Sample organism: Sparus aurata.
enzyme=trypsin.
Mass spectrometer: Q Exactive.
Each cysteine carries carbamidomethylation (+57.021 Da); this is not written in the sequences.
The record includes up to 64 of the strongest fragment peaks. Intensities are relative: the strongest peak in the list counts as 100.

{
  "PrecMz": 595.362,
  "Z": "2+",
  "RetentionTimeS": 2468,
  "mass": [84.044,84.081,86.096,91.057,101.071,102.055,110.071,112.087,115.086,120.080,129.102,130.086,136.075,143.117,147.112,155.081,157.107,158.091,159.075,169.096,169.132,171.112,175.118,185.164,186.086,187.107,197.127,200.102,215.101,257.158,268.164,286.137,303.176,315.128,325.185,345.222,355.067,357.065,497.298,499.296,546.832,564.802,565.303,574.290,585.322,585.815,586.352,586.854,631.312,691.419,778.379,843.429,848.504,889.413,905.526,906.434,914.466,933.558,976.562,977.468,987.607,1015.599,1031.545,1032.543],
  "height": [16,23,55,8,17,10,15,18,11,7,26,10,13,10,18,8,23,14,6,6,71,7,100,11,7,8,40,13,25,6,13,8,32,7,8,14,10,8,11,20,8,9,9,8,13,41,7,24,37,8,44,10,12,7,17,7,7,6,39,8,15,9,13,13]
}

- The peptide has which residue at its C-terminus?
  That is arginine (R).

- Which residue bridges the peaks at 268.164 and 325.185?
  The gap is 57.021, which matches glycine (G), residue mass 57.021.

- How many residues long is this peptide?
  The peptide is 11 residues long.

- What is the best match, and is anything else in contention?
  PVAGPLRPQVR (almost certain, 99%)

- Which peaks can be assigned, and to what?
  84.044 Q-NH3 immonium; 86.096 L/I immonium; 101.071 Q immonium; 112.087 R-NH3 immonium; 143.117 int VA-CO; 155.081 int GP; 157.107 y1-H2O; 158.091 y1-NH3; 169.132 a2; 171.112 int VA; 175.118 y1; 197.127 b2; 257.158 y2-NH3; 268.164 b3; 325.185 b4; 497.298 y9 2+; 499.296 y4; 546.832 y10 2+; 586.352 precursor-H2O 2+; 691.419 b7; 848.504 y7-NH3; 905.526 y8-NH3; 976.562 y9-NH3; 987.607 a10; 1015.599 b10

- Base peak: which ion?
  The ion observed at m/z 175.118 is y1. It represents the last residue (R), charge 1+.

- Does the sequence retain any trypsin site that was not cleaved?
  None present.

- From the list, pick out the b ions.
  b2, b3, b4, b7 and b10.